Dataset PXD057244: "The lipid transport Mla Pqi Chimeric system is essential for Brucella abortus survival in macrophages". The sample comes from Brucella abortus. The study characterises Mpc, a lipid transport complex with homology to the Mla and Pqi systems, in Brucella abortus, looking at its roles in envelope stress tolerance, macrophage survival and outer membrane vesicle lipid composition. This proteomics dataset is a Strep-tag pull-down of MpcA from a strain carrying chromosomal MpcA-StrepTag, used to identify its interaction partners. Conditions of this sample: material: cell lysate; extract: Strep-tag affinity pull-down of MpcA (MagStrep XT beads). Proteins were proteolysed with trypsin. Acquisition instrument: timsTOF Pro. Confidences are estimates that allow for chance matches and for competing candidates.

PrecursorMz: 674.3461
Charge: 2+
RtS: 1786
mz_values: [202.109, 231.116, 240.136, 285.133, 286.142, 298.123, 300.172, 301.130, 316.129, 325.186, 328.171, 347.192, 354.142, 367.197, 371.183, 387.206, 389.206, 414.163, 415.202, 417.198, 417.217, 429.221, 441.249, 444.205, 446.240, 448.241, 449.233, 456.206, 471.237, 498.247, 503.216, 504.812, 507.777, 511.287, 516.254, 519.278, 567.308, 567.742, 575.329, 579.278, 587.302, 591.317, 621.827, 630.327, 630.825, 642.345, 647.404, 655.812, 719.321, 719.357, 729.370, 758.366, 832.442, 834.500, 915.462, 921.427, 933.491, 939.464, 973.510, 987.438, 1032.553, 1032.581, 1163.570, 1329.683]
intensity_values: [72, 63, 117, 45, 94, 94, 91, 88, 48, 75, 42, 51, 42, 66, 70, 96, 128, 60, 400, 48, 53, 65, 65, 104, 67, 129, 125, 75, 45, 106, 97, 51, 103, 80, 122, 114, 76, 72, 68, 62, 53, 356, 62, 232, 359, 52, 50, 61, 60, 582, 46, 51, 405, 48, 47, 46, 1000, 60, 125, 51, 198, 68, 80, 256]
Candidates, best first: {"SPMVTIEAATAEK": "99%"}
Theoretical neutral mass: 1346.6752 Da; Share of listed intensity explained: 52%; Backbone bonds with an ion: 9 of 12; Protein's organism: Brucella abortus; Neutral mass: 1346.678 Da; Stretches of unproven order: P2-M3, A11-K13
Fragment assignments: {"231.12": "internal MV", "298.12": "b3-H2O", "316.13": "b3", "328.17": "internal PMV", "347.19": "y3", "387.21": "a4", "415.20": "b4", "448.24": "y4", "498.25": "b5-H2O", "507.78": "y10-H2O++", "516.25": "b5", "519.28": "y5", "621.83": "y12-H2O++", "630.83": "y12++", "719.36": "y7", "758.37": "b7", "832.44": "y8", "915.46": "y9-H2O", "933.49": "y9", "1032.55": "y10"}